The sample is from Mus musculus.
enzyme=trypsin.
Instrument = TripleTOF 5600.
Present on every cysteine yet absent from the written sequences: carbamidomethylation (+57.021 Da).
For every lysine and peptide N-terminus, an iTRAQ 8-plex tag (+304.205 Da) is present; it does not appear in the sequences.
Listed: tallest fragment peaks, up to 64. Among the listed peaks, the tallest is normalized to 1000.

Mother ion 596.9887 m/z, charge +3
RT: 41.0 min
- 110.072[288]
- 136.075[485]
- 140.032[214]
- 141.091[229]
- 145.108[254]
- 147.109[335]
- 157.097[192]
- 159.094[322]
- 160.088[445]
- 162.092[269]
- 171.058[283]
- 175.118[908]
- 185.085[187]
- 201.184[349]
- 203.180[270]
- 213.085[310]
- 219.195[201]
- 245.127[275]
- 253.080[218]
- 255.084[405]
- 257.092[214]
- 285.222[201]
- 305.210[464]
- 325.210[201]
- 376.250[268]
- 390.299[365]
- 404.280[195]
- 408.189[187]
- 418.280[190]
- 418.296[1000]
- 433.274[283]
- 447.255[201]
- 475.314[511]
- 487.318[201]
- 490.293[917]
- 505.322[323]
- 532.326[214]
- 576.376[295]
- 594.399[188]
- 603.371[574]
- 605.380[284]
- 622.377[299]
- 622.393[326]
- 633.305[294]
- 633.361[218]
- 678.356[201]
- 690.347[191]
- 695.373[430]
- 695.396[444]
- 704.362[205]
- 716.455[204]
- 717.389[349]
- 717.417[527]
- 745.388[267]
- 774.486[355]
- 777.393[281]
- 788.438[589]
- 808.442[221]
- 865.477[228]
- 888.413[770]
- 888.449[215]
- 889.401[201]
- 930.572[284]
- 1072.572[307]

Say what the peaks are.
418.296: b1 | 175.118: y1 | 475.314: b2 | 136.075: immonium Y | 305.210: cleaved tag | 695.396: y5 | 390.299: a1 | 622.393: b3 | 865.477: b6 | 808.442: b5 | 678.356: y5-NH3 | 594.399: a3 | 408.189: int. PFY

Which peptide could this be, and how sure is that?
LGFEGGQTPFYIR (firm, 99%)

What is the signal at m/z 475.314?
It is b2 at m/z 475.314: the first 2 residues (LG), charge 1+.

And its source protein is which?
Large ribosomal subunit protein uL15m (Mrpl15, Q9CPR5), residues 64 to 76.